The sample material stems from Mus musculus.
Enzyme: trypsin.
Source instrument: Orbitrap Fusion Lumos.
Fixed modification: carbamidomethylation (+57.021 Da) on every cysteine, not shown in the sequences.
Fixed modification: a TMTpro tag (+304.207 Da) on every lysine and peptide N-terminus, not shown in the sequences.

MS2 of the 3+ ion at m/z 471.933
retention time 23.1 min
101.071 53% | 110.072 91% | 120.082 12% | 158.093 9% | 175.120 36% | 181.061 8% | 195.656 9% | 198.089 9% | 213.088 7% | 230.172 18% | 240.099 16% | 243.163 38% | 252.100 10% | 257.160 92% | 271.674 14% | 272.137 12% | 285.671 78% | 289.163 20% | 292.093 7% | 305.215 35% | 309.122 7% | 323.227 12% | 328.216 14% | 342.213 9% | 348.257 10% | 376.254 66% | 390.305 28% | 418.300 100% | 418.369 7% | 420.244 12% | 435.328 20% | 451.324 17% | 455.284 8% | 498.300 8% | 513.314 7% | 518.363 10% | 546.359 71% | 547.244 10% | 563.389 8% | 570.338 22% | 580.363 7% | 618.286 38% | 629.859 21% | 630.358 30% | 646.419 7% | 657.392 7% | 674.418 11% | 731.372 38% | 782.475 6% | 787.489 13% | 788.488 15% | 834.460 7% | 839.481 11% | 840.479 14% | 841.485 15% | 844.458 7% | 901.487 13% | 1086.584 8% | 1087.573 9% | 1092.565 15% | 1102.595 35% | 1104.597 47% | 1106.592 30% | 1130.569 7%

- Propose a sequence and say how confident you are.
  1) AHGLLAEENR - 99%

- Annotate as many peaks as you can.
  110.072: imm(H), 158.093: y1-NH3, 175.120: y1, 257.160: b2^2+, 272.137: y2-NH3, 285.671: b3^2+, 289.163: y2, 305.215: tag ion, 342.213: b4^2+, 348.257: a1, 376.254: b1, 513.314: b2, 547.244: y4, 570.338: b3, 618.286: y5, 731.372: y6, 844.458: y7, 901.487: y8

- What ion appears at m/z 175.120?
  At m/z 175.120 the ion is y1, which denotes the last residue (R), charge 1+.